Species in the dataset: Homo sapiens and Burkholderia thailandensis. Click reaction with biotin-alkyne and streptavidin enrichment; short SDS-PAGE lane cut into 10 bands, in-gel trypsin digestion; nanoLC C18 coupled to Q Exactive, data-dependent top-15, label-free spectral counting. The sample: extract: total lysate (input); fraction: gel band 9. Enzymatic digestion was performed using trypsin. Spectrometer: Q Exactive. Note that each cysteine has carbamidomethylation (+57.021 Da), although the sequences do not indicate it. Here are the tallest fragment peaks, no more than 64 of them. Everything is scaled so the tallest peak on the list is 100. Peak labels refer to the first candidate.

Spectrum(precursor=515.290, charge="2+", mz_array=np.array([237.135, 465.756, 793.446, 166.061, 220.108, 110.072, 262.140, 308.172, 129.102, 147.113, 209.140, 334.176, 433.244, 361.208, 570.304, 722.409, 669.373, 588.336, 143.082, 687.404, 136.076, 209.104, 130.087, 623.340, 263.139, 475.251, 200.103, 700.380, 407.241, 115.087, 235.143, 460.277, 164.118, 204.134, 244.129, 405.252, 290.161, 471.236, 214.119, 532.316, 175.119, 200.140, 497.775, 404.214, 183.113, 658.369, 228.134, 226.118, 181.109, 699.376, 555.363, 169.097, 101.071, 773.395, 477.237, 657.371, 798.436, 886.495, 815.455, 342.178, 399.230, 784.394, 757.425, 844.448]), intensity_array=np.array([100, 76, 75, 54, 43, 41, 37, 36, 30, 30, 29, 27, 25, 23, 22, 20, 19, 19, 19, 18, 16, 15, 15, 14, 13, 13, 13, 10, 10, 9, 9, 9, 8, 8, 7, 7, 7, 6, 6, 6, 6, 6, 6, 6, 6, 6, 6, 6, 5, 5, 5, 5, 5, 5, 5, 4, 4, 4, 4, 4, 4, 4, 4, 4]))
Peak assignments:
147.113 → y(1)+
262.140 → y(2)+
361.208 → y(3)+
460.277 → y(4)+
623.340 → y(5)+
722.409 → y(6)+
793.446 → y(7)+
465.756 → y(8)++
237.135 → b(2)+
308.172 → b(3)+
407.241 → b(4)+
570.304 → b(5)+
669.373 → b(6)+
129.102 → y(1)-H2O+
130.087 → y(1)-NH3+
244.129 → y(2)-H2O+
290.161 → b(3)-H2O+
209.140 → a(2)+
181.109 → int(HA-CO)
209.104 → int(HA)
235.143 → int(VY-CO)
263.139 → int(VY)
334.176 → int(AVY)
433.244 → int(AVYV)
471.236 → int(HAVY)
477.237 → int(YVVD)
110.072 → immonium H
136.076 → immonium Y
Suggested sequence: VHAVYVVDK [99%]
Modified residues: none
Molecular formula: C48H76N12O13
Calculated mass: 1028.5655 Da
Share of listed intensity explained: 68%
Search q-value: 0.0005
Source protein: Universal stress family protein (C7S16_6203, A0AAW9CMM7)
Species: Burkholderia thailandensis